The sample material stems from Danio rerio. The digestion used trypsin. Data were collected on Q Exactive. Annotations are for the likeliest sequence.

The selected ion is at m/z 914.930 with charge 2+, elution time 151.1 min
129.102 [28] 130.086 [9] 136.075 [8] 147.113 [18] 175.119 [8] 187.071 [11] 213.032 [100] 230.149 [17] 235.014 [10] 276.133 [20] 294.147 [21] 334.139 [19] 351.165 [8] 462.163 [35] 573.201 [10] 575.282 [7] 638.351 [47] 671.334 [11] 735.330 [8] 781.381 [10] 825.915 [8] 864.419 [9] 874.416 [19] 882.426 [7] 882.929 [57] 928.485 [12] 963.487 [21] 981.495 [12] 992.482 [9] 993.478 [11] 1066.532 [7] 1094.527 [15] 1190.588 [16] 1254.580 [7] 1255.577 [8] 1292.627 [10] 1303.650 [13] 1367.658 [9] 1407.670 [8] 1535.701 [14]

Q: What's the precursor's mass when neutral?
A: In daltons, 1827.845, from (m/z − 1.00728) × 2.

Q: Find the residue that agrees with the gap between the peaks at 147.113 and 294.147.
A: They sit 147.034 apart, and that matches methionine (M) with oxidation (residue mass 147.035).

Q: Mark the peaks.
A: 147.11: y1 +K, 294.15: y2 +M(+15.99), 735.33: y6, 992.48: y8 +RT, 1254.58: y10 +FD, 1367.66: y11 +L, 187.07: b2 +DA, 334.14: b3 +F, 575.28: b5 +QL, 993.48: b8 +FDR, 1094.53: b9 +T, 1292.63: b11 +PT, 1535.70: b13 +NE, 129.10: y1-18, 130.09: y1-17, 230.15: y2-64, 671.33: y6-64, 928.49: y8-64, 1066.53: a9, 882.93: precursor-64^2, 1255.58: y10 M+1

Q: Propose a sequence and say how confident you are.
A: DAFQLFDRTPTNEM(+15.99)K [99%]